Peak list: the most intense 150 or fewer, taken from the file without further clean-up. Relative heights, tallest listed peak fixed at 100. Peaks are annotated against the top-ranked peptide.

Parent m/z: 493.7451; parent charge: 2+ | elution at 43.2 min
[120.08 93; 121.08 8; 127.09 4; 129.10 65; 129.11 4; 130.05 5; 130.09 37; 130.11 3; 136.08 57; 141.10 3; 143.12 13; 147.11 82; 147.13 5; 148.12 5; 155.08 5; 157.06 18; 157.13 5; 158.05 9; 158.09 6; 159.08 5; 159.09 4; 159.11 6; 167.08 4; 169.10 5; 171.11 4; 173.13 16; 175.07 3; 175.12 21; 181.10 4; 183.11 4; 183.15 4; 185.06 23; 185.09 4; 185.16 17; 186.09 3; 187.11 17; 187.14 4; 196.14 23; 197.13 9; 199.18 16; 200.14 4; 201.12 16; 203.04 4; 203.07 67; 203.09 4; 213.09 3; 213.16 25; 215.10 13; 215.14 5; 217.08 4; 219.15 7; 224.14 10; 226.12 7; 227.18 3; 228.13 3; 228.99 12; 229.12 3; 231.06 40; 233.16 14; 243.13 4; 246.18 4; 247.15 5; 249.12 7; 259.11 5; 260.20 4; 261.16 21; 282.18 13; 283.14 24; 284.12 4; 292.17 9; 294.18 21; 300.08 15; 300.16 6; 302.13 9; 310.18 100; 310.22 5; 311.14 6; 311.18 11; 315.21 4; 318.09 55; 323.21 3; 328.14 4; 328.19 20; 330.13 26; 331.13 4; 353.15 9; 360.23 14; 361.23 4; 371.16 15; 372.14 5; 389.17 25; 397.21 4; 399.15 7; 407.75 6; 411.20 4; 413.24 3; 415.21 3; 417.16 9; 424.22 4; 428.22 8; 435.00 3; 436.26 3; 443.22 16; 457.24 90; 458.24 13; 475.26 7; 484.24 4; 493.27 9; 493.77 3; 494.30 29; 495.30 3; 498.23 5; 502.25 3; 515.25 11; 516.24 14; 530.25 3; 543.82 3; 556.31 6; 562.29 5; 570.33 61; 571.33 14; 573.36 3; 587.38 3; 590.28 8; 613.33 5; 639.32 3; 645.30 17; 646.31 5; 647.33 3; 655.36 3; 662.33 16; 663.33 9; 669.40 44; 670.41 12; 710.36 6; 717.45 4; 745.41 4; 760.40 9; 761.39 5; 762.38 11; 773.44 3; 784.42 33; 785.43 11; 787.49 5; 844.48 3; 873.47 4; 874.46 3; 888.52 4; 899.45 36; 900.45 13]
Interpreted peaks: {"147.11": "y1", "310.18": "y2", "457.24": "y3", "570.33": "y4", "669.40": "y5", "784.42": "y6", "899.45": "y7", "203.07": "b2", "318.09": "b3", "417.16": "b4", "530.25": "b5", "129.10": "y1-18", "130.09": "y1-17", "292.17": "y2-18", "185.06": "b2-18", "300.08": "b3-18", "399.15": "b4-18", "175.07": "a2", "389.17": "a4", "502.25": "a5", "185.16": "int(VI-28)", "187.11": "int(DV-28)", "213.16": "int(VI)", "215.10": "int(DV)", "231.06": "int(DD)", "233.16": "int(IF-28)", "261.16": "int(IF)", "283.14": "int(FY-28)", "311.14": "int(FY)", "328.19": "int(DVI)", "330.13": "int(DDV)", "360.23": "int(VIF)", "424.22": "int(IFY)", "443.22": "int(DDVI)", "475.26": "int(DVIF)", "120.08": "imm. F", "136.08": "imm. Y", "121.08": "imm. F+i", "148.12": "y1+i", "311.18": "y2+i", "331.13": "int(DDV)+i", "361.23": "int(VIF)+i", "458.24": "y3+i", "571.33": "y4+i", "670.41": "y5+i", "785.43": "y6+i", "900.45": "y7+i"}
Likeliest peptide: SDDVIFYK
P(correct): 99%
Competing matches: none found
Chemical formula: C46H67N9O15
Calculated monoisotopic mass: 985.4757 Da
Cleavages seen: 7 of 7
Neutral mass: 985.476 Da
Order not shown by the fragments: none

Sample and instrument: Sample conditions: organism: Metallosphaera javensis; material: whole cells; treatment: none (host monoculture). Digestion was done with trypsin. The fragmentation method was HCD, and the measurements were made on Orbitrap Exploris 480.